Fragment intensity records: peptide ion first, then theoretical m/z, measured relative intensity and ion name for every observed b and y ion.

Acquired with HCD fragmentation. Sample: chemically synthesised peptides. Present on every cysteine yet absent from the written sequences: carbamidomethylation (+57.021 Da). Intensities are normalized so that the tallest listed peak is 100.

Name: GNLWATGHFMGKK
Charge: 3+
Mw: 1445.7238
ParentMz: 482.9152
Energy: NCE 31
mass: [488.7553, 581.7949, 172.0717, 453.2367, 147.1128, 638.3370, 976.5033, 905.4662, 804.4185, 402.7129, 610.3381, 471.2350, 285.1557, 374.2021, 463.2697, 332.2292, 747.3970, 275.2078, 643.3198, 305.6727]
height: [100, 61, 58, 28, 24, 18, 16, 16, 14, 13, 12, 11, 11, 9, 7, 6, 5, 2, 2, 1]
ann: ["y9(2+)", "y10(2+)", "b2", "y8(2+)", "y1", "y11(2+)", "y9", "y8", "y7", "y7(2+)", "y5", "b4", "b3", "y6(2+)", "y4", "y3", "y6", "y2", "b6", "y5(2+)"]

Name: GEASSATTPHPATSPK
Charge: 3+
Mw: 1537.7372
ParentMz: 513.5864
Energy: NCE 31
mass: [597.8093, 834.4468, 554.2933, 676.8439, 187.0713, 417.7271, 600.3351, 518.7747, 468.2509, 258.1085, 369.2007, 244.1656, 935.4945, 1036.5422, 300.6712, 737.3940, 345.1405, 147.1128, 331.1976]
height: [100, 83, 78, 73, 72, 63, 45, 41, 25, 22, 18, 15, 13, 8, 7, 7, 6, 5, 4]
ann: ["y12(2+)", "y8", "y11(2+)", "y14(2+)", "b2", "y8(2+)", "y6", "y10(2+)", "y9(2+)", "b3", "y7(2+)", "y2", "y9", "y10", "y6(2+)", "y7", "b4", "y1", "y3"]

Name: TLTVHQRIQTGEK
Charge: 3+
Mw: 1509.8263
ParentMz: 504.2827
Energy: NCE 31
mass: [648.8546, 548.7965, 598.3307, 215.1390, 705.3966, 147.1128, 480.2671, 682.8677, 434.2245, 316.1867, 959.5269, 276.1554, 338.1872, 333.1768]
height: [100, 31, 16, 13, 7, 6, 4, 4, 3, 3, 2, 1, 1, 1]
ann: ["y11(2+)", "y9(2+)", "y10(2+)", "b2", "y12(2+)", "y1", "y8(2+)", "b12(2+)", "y4", "b3", "y8", "y2", "y6(2+)", "y3"]

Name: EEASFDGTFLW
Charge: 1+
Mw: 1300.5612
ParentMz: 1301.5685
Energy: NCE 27
mass: [837.3261, 984.3945, 1097.4786, 679.2570, 330.1296, 318.1812, 564.2300, 736.2784, 417.1616, 885.4141, 259.0925, 465.2496, 205.0972, 738.3457, 972.4462]
height: [100, 89, 79, 60, 35, 30, 25, 23, 22, 22, 18, 18, 14, 11, 10]
ann: ["b8", "b9", "b10", "b6", "b3", "y2", "b5", "b7", "b4", "y7", "b2", "y3", "y1", "y6", "y8"]

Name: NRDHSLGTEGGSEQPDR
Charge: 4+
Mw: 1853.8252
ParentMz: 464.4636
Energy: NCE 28
mass: [387.1987, 562.7576, 515.2573, 175.1190, 505.7361, 606.2736, 534.2469, 194.1030, 441.2148, 670.7949, 523.2372, 723.3533, 644.2998, 305.6382, 610.2692, 290.1459, 390.6910, 362.1803, 780.3748, 262.1222, 881.4224, 386.1783, 1010.4650, 447.5324, 731.3318, 490.2186, 734.8242, 271.1513, 735.3344, 404.5182, 356.5003, 845.3748, 258.1323, 1124.5079, 337.4932]
height: [100, 35, 27, 20, 18, 18, 18, 15, 12, 11, 9, 9, 8, 7, 7, 6, 6, 4, 3, 3, 2, 2, 2, 2, 1, 1, 1, 1, 1, 1, 1, 1, 1, 1, 1]
ann: ["y3", "b11(2+)", "y4", "y1", "b9(2+)", "b12(2+)", "b10(2+)", "y3(2+)", "b8(2+)", "b13(2+)", "b4", "b6", "y5", "b5(2+)", "b5", "y2", "b7(2+)", "b6(2+)", "b7", "b4(2+)", "b8", "b3", "b9", "b13(3+)", "y6", "b14(3+)", "b14(2+)", "b2", "y14(2+)", "b12(3+)", "b10(3+)", "y8", "y4(2+)", "b11", "b9(3+)"]

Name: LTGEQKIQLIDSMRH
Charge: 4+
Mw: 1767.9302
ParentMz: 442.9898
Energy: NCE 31
mass: [645.2773, 758.3614, 156.0768, 530.2504, 215.1390, 871.4454, 265.6288, 898.4993, 379.6843, 443.2184, 777.9065, 323.1423, 657.3566, 999.5040, 620.8452, 518.9401, 684.8745, 749.3958, 312.1779, 449.7533, 1112.5881, 436.2263, 500.2556, 552.6226, 556.7977, 529.2617]
height: [100, 37, 37, 33, 15, 14, 10, 9, 9, 9, 7, 7, 7, 6, 6, 5, 5, 4, 4, 4, 4, 3, 3, 3, 2, 1]
ann: ["y5", "y6", "y1", "y4", "b2", "y7", "y4(2+)", "b8", "y6(2+)", "y3", "y13(2+)", "y5(2+)", "b6", "y8", "y10(2+)", "y13(3+)", "y11(2+)", "y12(2+)", "y2", "b8(2+)", "y9", "y7(2+)", "y8(2+)", "y14(3+)", "y9(2+)", "b5"]

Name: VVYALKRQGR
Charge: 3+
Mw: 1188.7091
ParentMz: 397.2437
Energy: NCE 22
mass: [496.2934, 545.8276, 546.3286, 199.1441, 414.7617, 379.2432, 322.7012, 362.2074, 415.7660, 175.1190, 258.6537, 433.2445, 360.1990, 516.3001]
height: [100, 22, 12, 8, 5, 1, 1, 1, 1, 1, 1, 1, 1, 1]
ann: ["y8(2+)", "y9(2+)", "b5", "b2", "y7(2+)", "y6(2+)", "y5(2+)", "b3", "b7(2+)", "y1", "y4(2+)", "b4", "y3", "y4"]

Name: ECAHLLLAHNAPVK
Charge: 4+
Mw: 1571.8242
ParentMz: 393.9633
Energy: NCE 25
mass: [428.5909, 425.2507, 404.9119, 368.7086, 333.1901, 481.9345, 481.7927, 147.1128, 538.3348, 528.3140, 343.2340, 414.2711, 665.3729, 736.4100, 246.1812, 615.8060, 849.4941, 498.1765]
height: [100, 59, 40, 32, 30, 28, 26, 23, 21, 21, 20, 14, 13, 10, 5, 5, 4, 2]
ann: ["y12(3+)", "y8(2+)", "y11(3+)", "y7(2+)", "y6(2+)", "y13(3+)", "y9(2+)", "y1", "y10(2+)", "y5", "y3", "y4", "y6", "y7", "y2", "b11(2+)", "y8", "b4"]